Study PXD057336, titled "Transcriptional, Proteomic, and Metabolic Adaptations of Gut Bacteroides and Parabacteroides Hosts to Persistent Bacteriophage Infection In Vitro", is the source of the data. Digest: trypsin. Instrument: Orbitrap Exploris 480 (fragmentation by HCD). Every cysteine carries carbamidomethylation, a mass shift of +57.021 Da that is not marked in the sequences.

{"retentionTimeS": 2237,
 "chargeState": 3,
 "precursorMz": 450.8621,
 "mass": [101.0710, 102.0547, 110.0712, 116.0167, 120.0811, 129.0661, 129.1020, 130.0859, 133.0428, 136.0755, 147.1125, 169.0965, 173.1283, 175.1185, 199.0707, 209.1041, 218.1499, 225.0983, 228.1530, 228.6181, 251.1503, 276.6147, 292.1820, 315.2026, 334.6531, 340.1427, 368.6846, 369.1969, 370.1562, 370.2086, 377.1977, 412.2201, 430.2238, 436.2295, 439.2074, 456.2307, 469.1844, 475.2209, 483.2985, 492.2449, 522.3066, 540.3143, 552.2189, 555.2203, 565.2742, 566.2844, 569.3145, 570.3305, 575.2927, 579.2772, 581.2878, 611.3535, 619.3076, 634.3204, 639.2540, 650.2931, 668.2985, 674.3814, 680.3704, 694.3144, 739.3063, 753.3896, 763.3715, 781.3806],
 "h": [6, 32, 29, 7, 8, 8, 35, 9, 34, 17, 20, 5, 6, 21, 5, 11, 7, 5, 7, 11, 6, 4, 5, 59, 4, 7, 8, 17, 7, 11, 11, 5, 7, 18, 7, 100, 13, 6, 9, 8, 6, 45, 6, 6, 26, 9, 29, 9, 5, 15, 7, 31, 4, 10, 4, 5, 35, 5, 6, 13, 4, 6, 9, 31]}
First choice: HAMETSEEFNR (confidence 99%)
Calculated mass: 1349.5670 Da | Mass error: -1.9 ppm | Bonds covered: 7 of 10 | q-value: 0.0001 | Species: Bacteroides intestinalis | Observed mass: 1349.564 Da | Order taken from the database: H1-A2, T5-S6, F9-N10
Marked peaks: 102.0547 -> immonium E, 110.0712 -> immonium H, 120.0811 -> immonium F, 175.1185 -> y1, 209.1041 -> b2, 276.6147 -> b5-H2O++, 340.1427 -> b3, 436.2295 -> y3, 469.1844 -> b4, 552.2189 -> b5-H2O, 565.2742 -> y4, 639.2540 -> b6-H2O, 694.3144 -> y5
Further peaks fit a co-eluting peptide: ISHSENLLSGHR (3+, m/z 450.57): 369.1969 -> y3, 456.2307 -> y4, 569.3145 -> y5, 668.2985 -> b6, 781.3806 -> b7